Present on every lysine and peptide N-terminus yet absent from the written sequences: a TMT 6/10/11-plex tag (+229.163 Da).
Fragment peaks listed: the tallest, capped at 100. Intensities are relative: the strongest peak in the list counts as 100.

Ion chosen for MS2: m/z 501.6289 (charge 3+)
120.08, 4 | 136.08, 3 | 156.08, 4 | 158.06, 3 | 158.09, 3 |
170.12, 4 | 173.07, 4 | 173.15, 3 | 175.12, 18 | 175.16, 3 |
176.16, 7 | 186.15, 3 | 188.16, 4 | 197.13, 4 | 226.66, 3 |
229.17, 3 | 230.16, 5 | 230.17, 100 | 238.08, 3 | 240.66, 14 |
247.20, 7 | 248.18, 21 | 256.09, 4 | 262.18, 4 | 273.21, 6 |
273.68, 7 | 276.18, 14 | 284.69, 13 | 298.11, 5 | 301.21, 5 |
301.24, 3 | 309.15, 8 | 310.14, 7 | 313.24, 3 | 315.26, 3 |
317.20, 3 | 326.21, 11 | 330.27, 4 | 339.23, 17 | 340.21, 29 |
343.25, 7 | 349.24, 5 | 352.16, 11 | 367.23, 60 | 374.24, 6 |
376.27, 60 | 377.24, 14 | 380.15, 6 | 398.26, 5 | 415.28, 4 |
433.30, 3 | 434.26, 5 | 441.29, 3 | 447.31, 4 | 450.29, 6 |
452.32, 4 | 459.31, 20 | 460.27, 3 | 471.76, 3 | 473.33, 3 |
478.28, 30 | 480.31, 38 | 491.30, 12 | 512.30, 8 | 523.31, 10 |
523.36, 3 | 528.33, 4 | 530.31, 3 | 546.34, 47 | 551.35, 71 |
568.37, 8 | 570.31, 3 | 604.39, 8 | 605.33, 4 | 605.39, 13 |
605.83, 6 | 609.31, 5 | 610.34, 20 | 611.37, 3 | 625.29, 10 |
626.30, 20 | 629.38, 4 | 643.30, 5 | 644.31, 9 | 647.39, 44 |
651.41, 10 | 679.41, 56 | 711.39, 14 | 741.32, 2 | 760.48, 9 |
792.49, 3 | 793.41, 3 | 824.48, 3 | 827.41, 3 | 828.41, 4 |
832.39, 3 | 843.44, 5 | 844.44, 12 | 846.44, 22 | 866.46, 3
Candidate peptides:
1. HLAQITSM[Oxidation]K (99%)
PTMs: oxidation on M8; Calculated mass: 1501.8692 Da; Share of listed intensity explained: 57%; Protein match: Chitinase-like protein Idgf3 (Idgf3, Q8MLZ7); Residues: 86-94; Organism: Drosophila melanogaster; Precursor neutral mass: 1501.865 Da; Residues whose order the peaks leave open: none
Peak labels: 376.27: y1, 523.31: y2, 610.34: y3, 711.39: y4, 824.48: y5, 367.23: b1, 480.31: b2, 240.66: b2^2+, 551.35: b3, 276.18: b3^2+, 679.41: b4, 340.21: b4^2+, 792.49: b5, 459.31: y2-CH4SO, 546.34: y3-CH4SO, 647.39: y4-CH4SO, 760.48: y5-CH4SO, 339.23: a1, 452.32: a2, 523.36: a3, 651.41: a4, 230.17: whole tag

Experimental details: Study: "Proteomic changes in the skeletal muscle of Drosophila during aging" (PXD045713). The sample was sourced from Drosophila melanogaster. Sample conditions: run type: fraction series; strain: w1118; material: thorax (skeletal muscle), male; mixed conditions: age 1 week and 8 weeks; fraction: 3. The proteins underwent trypsin digestion. Fragmentation: HCD; instrument: Orbitrap Fusion.